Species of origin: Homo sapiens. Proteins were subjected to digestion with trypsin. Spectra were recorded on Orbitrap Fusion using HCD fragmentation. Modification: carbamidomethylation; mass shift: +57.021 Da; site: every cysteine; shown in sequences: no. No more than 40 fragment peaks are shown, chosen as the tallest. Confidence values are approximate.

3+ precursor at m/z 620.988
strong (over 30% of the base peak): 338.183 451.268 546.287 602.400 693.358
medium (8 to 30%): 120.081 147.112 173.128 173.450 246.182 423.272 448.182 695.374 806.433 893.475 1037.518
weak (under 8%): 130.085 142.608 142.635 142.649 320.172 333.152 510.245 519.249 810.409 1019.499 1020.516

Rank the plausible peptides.
* ISHLPFDGTSLFGQDVK [very high, 99%]

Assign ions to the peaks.
147.11 = y1+, 246.18 = y2+, 546.29 = y5+, 693.36 = y6+, 806.43 = y7+, 893.48 = y8+, 338.18 = b3+, 451.27 = b4+, 695.37 = b6+, 810.41 = b7+, 130.09 = y1-NH3+, 320.17 = b3-H2O+, 1037.52 = b10-H2O+, 519.25 = b10-H2O++, 173.13 = a2+, 423.27 = a4+, 448.18 = internal-FGQD, 120.08 = imm. F

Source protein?
Isoform 3 of E3 SUMO-protein ligase ZNF451 (ZNF451, Q9Y4E5-4), residues 474 to 490.

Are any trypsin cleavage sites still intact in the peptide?
No site was missed.